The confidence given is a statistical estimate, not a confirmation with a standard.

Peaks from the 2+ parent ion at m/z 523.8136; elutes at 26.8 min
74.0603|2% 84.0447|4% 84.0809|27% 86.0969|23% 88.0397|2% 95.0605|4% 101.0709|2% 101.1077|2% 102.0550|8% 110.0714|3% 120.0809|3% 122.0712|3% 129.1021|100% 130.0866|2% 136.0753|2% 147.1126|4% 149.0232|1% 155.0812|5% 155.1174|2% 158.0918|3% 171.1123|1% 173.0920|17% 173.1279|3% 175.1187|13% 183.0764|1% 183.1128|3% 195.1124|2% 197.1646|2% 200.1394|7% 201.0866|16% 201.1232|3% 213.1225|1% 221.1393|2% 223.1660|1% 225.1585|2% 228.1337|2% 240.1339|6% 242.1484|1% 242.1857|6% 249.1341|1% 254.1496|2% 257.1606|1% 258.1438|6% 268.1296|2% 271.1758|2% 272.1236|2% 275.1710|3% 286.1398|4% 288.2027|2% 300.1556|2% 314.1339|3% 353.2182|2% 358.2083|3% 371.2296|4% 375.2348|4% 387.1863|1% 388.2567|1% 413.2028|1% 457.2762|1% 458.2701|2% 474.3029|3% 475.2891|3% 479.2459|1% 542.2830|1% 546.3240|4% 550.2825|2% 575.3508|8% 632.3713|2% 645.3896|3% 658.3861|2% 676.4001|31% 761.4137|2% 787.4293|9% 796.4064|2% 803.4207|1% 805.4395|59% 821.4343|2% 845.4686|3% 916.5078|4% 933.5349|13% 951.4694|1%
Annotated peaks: {"imm(T)": 74.0603, "imm(E-18)": 84.0447, "imm(K-17)": 84.0809, "imm(L/I)": 86.0969, "imm(K)": 101.1077, "imm(E)": 102.0550, "y1-17": 158.0918, "y1": 175.1187, "b2-17": 225.1585, "b2": 242.1857, "y2-17": 271.1758, "y2": 288.2027, "b3-18": 353.2182, "y3-17": 358.2083, "b3": 371.2296, "y3": 375.2348, "y4-17": 457.2762, "y8-18^2": 458.2701, "y4": 474.3029, "y5": 575.3508, "y6-18": 658.3861, "y6": 676.4001, "y7-18": 787.4293, "y7": 805.4395, "y8-17": 916.5078, "y8": 933.5349}
ID: LKETTVSLR
Posterior probability: 99%
Monoisotopic mass: 1045.6132 Da; Precursor mass error: -0.5 ppm; Share of listed intensity explained: 48%; Cleavages seen: 8 of 8; Observed mass: 1045.613 Da; Residues whose order the peaks leave open: none

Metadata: Sample species: Schistosoma mansoni. Recorded for this sample: material: male posterior third (back end); time: adult, 45 days after mouse infection; sex: male. Protein cleavage by trypsin.